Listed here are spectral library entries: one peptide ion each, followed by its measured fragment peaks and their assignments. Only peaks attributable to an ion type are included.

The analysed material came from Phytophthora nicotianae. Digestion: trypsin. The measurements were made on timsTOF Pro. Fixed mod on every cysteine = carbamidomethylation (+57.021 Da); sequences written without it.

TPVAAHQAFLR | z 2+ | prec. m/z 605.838
1) 1210.673  1000 = parent
2) 913.510  124 = y8
3) 771.429  90 = y6
4) 1109.631  78 = y10
5) 842.471  57 = y7
6) 634.369  50 = y5
7) 1012.581  44 = y9
8) 457.258  23 = y8 2+
9) 577.312  13 = b6
10) 597.341  12 = parent-NH3 2+
Chance of being right: 99%